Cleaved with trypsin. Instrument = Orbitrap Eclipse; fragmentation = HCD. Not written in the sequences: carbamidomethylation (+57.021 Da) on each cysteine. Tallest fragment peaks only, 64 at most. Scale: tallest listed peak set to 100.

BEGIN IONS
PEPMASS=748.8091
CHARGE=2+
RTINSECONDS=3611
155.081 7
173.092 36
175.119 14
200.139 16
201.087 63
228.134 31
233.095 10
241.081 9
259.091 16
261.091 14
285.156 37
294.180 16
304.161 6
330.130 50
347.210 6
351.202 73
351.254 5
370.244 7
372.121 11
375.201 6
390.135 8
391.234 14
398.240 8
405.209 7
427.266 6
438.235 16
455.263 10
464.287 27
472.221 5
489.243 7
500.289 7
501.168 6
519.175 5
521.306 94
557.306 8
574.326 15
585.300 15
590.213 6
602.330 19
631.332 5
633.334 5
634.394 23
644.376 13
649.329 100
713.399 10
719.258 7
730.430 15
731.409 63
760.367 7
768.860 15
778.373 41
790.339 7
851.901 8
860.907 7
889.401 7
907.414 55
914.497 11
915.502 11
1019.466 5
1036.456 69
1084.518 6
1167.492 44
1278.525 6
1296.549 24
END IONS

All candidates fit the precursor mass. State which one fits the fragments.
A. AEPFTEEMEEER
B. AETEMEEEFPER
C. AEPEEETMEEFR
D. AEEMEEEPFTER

The answer is D. Matched ions (b and y): 4 for A, 4 for B, 3 for C and 13 for D.

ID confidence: 0.99
Ion assignments: 175.119 (y1) | 304.161 (y2) | 405.209 (y3) | 649.329 (y5) | 778.373 (y6) | 907.414 (y7) | 1036.456 (y8) | 1167.492 (y9) | 1296.549 (y10) | 201.087 (b2) | 330.130 (b3) | 590.213 (b5) | 719.258 (b6) | 760.367 (y6-H2O) | 889.401 (y7-H2O) | 1278.525 (y10-H2O) | 173.092 (a2) | 233.095 (EM-CO internal) | 241.081 (EE-H2O internal) | 259.091 (EE internal) | 261.091 (EM internal) | 372.121 (EEM-H2O internal) | 390.135 (EEM internal) | 519.175 (EEME internal)